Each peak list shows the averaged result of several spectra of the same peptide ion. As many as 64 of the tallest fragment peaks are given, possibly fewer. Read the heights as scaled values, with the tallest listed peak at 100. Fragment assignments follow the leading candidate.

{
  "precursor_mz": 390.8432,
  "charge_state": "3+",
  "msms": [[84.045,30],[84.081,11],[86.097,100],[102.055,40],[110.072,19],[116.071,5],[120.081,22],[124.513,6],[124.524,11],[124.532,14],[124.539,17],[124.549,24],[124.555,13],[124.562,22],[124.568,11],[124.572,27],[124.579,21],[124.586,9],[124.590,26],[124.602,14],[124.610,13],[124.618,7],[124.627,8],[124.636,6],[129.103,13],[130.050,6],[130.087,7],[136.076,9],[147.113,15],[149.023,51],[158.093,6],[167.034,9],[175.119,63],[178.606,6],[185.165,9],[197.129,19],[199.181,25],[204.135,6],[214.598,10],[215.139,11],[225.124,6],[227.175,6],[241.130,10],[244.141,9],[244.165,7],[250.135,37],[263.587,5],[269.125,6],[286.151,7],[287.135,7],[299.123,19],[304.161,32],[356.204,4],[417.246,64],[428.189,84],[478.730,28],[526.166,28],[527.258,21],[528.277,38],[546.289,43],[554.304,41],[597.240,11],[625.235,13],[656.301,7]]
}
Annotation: y1 +R (175.119); y2 +E (304.161); y3 +L (417.246); y4 +E (546.289); b2 +SR (244.141); b4 +S[Phospho]D (526.166); b4^2 (263.587); b5 +V (625.235); y1-NH3 (158.093); y2-H2O (286.151); y2-NH3 (287.135); y4-H2O (528.277); b4-H3PO4 (428.189); b4-H3PO4^2 (214.598); b5-H3PO4 (527.258); b6-H3PO4 (656.301); a5 (597.240); imm(E-H2O) (84.045); imm(L/I) (86.097); imm(E) (102.055)
Leading candidate: SRS[Phospho]DVELER (very likely); else S[Phospho]RSDVELER (long shot)
Mods: phosphorylation on S3
Molecular formula: C43H76N15O21P
Calculated monoisotopic mass: 1169.5078 Da
Share of listed intensity explained: 49%
Cleavages seen: 6 of 8
Species: Escherichia coli
Stretches of unproven order: S1-R2, S3-D4

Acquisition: The biological source of the sample is Escherichia coli. Fragmented by HCD.